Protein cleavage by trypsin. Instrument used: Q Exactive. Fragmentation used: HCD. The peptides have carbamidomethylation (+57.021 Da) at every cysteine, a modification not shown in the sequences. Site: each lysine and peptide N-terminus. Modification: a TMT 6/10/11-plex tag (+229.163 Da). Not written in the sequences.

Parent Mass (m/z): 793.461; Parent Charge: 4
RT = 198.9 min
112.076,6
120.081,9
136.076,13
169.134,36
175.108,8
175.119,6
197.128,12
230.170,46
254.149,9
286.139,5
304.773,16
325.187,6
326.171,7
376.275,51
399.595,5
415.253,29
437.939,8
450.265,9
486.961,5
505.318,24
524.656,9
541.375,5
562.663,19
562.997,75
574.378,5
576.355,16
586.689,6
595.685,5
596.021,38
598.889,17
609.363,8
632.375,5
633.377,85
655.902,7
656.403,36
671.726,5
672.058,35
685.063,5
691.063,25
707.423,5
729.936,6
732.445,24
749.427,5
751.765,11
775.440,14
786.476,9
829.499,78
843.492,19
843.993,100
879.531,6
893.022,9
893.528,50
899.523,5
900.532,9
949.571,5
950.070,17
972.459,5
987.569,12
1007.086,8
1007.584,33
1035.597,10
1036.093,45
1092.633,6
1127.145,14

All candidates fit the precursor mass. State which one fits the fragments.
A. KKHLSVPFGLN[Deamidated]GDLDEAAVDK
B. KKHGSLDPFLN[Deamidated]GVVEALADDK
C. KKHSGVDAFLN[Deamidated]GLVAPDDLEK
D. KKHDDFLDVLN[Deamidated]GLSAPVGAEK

D

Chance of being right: 0.98
Fragment assignments: 376.275 (y_1) | 505.318 (y_2) | 576.355 (y_3) | 633.377 (y_4) | 732.445 (y_5) | 829.499 (y_6) | 415.253 (y_6^2) | 900.532 (y_7) | 987.569 (y_8) | 541.375 (b_3^2) | 598.889 (b_4^2) | 399.595 (b_4^3) | 656.403 (b_5^2) | 437.939 (b_5^3) | 729.936 (b_6^2) | 486.961 (b_6^3) | 786.476 (b_7^2) | 524.656 (b_7^3) | 843.993 (b_8^2) | 562.997 (b_8^3) | 893.528 (b_9^2) | 596.021 (b_9^3) | 950.070 (b_10^2) | 1007.584 (b_11^2) | 672.058 (b_11^3) | 1036.093 (b_12^2) | 691.063 (b_12^3) | 1092.633 (b_13^2) | 1127.145 (b_14-18^2) | 169.134 (internal-PV-28) | 197.128 (internal-PV) | 254.149 (internal-PVG) | 286.139 (internal-LN[Deamidated]G) | 325.187 (internal-APVG) | 120.081 (Imm-F) | 230.170 (cleaved tag)